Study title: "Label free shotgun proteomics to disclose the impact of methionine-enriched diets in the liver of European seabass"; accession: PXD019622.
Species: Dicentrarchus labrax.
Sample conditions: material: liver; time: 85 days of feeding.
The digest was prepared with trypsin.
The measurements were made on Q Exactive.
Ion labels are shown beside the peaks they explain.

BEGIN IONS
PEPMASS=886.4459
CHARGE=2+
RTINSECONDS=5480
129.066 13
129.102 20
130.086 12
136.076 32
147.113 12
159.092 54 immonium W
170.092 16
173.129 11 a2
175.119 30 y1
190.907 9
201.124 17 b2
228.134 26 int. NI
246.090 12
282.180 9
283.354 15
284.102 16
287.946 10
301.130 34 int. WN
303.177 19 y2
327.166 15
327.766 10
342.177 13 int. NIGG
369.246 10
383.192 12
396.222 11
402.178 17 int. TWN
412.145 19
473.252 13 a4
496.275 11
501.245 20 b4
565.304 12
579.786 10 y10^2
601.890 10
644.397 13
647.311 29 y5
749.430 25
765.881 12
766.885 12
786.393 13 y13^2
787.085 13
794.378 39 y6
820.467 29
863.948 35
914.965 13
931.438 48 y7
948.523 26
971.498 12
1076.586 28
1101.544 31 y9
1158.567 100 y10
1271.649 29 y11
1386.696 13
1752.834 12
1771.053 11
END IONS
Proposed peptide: VTWNIGGLHFSQEQR
P(correct): 99%
Mods: none | Elemental formula: C79H118N24O23 | Monoisotopic mass: 1770.8802 Da | Precursor mass error: -1.6 ppm | Matched intensity: 51% | Cleavages seen: 9 of 14 | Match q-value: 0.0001